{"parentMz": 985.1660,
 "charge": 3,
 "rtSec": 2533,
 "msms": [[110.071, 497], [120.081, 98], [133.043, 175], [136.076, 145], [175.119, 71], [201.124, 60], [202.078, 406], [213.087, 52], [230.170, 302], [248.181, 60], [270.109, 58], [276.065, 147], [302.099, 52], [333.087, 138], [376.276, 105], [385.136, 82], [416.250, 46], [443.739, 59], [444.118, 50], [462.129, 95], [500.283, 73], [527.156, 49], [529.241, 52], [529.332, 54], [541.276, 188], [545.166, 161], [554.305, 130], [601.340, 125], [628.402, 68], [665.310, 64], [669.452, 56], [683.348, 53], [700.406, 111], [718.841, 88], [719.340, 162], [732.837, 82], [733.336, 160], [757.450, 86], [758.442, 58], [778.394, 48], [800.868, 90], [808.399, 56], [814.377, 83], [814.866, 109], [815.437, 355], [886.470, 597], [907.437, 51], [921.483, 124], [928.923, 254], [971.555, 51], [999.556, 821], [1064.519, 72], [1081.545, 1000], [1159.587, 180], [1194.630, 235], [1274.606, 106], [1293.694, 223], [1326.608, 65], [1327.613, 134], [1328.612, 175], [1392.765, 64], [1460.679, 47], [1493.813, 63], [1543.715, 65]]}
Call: (tmt)-EIEVDAIC(cam)DGETVVIPGIMEHIER, probability 99%
Calculated mass: 2952.4775 Da
Explained intensity: 63%
Backbone bonds with an ion: 15 of 23
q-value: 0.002
Neutral mass: 2952.476 Da
Order not shown by the fragments: E1-E3, G10-E11, P16-M19, H21-E23
Peak annotations: [(110.07, "Imm-H"), (133.04, "Imm-C(cam)"), (175.12, "y1"), (201.12, "int. TV"), (230.17, "tag ion"), (276.07, "int. C(cam)D"), (302.10, "int. DGE"), (333.09, "int. C(cam)DG"), (462.13, "int. C(cam)DGE"), (541.28, "y9^2"), (554.31, "y4"), (601.34, "b3"), (665.31, "int. PGIMEH"), (683.35, "y5"), (700.41, "b4"), (815.44, "b5"), (886.47, "b6"), (971.56, "a7"), (999.56, "b7"), (1064.52, "y9-NH3"), (1081.55, "y9"), (1159.59, "b8"), (1194.63, "y10"), (1274.61, "b9"), (1293.69, "y11"), (1392.77, "y12"), (1460.68, "b11"), (1493.81, "y13"), (1543.72, "b12-H2O")]

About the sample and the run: Source organism: Chryseobacterium sp. P567. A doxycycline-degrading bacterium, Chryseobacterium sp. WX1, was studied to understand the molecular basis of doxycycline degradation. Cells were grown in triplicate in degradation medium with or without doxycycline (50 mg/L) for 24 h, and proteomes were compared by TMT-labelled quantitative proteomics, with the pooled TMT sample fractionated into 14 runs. Digestion was done with trypsin. The mass spectrometer used was Orbitrap Exploris 480, with HCD as the fragmentation method.